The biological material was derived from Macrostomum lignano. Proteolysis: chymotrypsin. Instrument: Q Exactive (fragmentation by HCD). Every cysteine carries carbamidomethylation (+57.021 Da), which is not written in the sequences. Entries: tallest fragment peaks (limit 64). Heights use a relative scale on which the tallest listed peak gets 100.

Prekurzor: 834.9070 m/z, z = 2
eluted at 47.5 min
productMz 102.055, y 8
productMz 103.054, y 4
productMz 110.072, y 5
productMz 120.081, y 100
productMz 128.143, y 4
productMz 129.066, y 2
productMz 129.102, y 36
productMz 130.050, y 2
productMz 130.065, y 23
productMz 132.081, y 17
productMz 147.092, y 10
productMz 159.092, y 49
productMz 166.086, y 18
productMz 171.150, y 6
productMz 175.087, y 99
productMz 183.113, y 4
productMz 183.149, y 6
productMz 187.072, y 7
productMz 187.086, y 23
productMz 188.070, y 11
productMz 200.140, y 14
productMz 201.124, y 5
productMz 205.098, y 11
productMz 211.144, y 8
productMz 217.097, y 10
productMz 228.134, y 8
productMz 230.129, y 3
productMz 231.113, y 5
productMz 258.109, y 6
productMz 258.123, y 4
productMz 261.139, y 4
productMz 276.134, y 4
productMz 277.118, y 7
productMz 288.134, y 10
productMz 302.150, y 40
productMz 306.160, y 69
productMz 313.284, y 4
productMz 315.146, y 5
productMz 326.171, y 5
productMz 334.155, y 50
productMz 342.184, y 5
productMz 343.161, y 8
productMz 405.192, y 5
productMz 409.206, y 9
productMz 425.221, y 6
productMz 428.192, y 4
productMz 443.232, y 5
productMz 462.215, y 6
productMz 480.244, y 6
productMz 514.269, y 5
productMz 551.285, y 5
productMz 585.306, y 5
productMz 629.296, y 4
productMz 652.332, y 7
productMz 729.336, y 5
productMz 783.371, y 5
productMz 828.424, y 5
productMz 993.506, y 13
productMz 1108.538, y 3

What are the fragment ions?
120.081 imm F, 129.066 internal AG, 159.092 imm W, 166.086 y1, 183.149 internal PL-CO, 200.140 internal AK, 211.144 internal PL, 228.134 internal AGV, 230.129 internal WA-CO, 258.123 internal WA, 306.160 a2, 315.146 internal WAG, 326.171 internal DPL, 334.155 b2, 342.184 internal PLM, 343.161 internal AGVD, 405.192 b3, 409.206 y3, 443.232 internal PLMT, 462.215 b4, 480.244 y4, 514.269 internal PLMTA, 551.285 y5, 585.306 internal PLMTAA, 652.332 y6, 783.371 y7, 993.506 y9, 1108.538 y10

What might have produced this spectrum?
FWAGVDPLMTAAKDF (confidence 99%)

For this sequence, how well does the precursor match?
The m/z calculates to 834.9082, so the error is -1.4 ppm.

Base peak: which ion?
The ion observed at m/z 120.081 is imm F. It represents the immonium ion of phenylalanine.

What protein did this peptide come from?
VWFD domain-containing protein (A0A1I8H5S9), residues 1771 to 1785; number of other genes with the same peptide: 3.

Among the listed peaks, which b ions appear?
b2, b3 and b4.